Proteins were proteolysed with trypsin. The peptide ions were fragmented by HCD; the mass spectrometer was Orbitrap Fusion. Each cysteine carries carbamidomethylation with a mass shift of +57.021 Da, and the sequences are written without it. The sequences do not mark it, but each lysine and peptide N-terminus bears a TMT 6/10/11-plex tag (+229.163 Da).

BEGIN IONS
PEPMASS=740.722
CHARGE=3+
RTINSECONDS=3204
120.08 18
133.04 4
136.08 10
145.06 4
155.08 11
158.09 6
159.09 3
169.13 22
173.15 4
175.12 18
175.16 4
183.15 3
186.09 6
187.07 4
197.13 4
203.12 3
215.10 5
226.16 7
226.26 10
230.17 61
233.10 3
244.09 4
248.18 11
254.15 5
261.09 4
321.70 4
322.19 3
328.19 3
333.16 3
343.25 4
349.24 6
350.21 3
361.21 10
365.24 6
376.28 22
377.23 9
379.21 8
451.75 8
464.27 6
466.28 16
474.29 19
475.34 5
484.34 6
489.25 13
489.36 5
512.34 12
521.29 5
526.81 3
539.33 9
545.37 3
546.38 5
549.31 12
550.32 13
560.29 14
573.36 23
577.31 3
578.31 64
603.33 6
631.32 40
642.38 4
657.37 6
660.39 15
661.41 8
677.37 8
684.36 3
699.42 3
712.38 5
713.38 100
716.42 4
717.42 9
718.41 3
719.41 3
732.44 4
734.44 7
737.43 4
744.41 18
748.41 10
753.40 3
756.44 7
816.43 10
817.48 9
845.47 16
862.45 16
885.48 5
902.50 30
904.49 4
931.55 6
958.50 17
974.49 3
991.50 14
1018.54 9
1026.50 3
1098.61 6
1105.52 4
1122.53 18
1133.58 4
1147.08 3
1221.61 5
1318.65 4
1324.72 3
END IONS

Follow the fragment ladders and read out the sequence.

A precursor at m/z 740.722 with charge 3+ means a neutral mass of 2219.144 Da.

Start at 19.018 (water plus a proton) and follow the y series from the C-terminus:
y1 175.12: +156.10 = R
y2 322.19: +147.07 = F
y3 379.21: +57.02 = G
y5 549.31: +170.10 = a mass that would fit A + V, or G + L/I
y6 677.37: +128.06 = Q
y7 748.41: +71.04 = A
y8 862.45: +114.04 = N
y9 991.50: +129.05 = E
y10 1122.53: +131.03 = M
y11 1221.61: +99.08 = V
y12 1318.65: +97.04 = P
Interval from the last y ion to the full peptide (MH+): 901.50 = residues not identified by this step

b series (read from the N-terminus; start 1.007, a proton):
b1 361.21: +360.20 = M with the terminal +229.16
b2 474.29: +113.08 = L/I
b3 573.36: +99.07 = V
b4 660.39: +87.03 = S
b5 717.42: +57.03 = G
b6 845.47: +128.05 = Q
b7 902.50: +57.03 = G
b9 1098.61: +196.11 = a mass that would fit P + V

Sequence with mass gaps: MLVSGQGPVMENAQ[170.10 Da]GFR. L stands for leucine or isoleucine, which have the same mass.

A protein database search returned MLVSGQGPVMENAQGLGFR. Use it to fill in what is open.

Gap 170.10 -> GL (170.106)
The whole peptide comes to 2219.139 Da, against 2219.144 measured.

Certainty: high
Fragment matches: 120.08: Imm-F; 158.09: y1-NH3; 175.12: y1; 230.17: tag ion; 254.15: int(GPV); 322.19: y2; 361.21: b1; 379.21: y3; 474.29: b2; 545.37: a3; 549.31: y5; 573.36: b3; 642.38: b4-H2O; 660.39: b4; 677.37: y6; 717.42: b5; 748.41: y7; 817.48: a6; 845.47: b6; 862.45: y8; 885.48: b7-NH3; 902.50: b7; 991.50: y9; 1098.61: b9; 1122.53: y10; 1221.61: y11; 1318.65: y12